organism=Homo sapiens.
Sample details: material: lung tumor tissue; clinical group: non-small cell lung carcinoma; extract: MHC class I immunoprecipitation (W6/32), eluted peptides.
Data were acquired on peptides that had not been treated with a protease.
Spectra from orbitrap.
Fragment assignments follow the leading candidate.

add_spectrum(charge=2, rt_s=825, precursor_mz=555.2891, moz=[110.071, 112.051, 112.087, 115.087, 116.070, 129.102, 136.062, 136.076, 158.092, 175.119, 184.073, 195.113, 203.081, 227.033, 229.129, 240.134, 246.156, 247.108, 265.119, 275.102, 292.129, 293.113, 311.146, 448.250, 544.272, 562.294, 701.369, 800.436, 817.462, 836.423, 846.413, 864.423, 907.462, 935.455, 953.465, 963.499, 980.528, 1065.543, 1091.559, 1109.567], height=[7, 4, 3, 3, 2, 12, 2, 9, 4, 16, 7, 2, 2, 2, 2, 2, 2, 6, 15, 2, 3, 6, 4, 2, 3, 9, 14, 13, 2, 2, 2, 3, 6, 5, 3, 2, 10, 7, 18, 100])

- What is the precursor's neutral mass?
  1108.564 Da, calculated as (m/z − 1.00728) × 2.

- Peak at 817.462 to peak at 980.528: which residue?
  The interval measures 163.066 and matches tyrosine (Y), residue mass 163.063.

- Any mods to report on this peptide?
  Modifications to report: none.

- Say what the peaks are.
  imm(R-NH3) = 112.087, imm(Y) = 136.076, y_1-NH3 = 158.092, y_1 = 175.119, y_2-NH3 = 229.129, y_2 = 246.156, a_2 = 265.119, b_2-H2O = 275.102, b_2 = 293.113, y_4 = 448.250, y_5 = 562.294, y_6-NH3 = 701.369, y_7-NH3 = 800.436, y_7 = 817.462, a_7 = 836.423, b_7-H2O = 846.413, b_7 = 864.423, a_8 = 907.462, b_8 = 935.455, y_8-NH3 = 963.499, y_8 = 980.528, precursor = 1109.567

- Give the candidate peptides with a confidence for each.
  1. EYVRNTTAR (confidence 0.99)

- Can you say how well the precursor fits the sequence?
  The mass error is +1.0 ppm, as the calculated m/z is 555.2885.

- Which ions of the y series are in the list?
  y1, y2, y4, y5, y7 and y8.

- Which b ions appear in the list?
  b2, b7 and b8.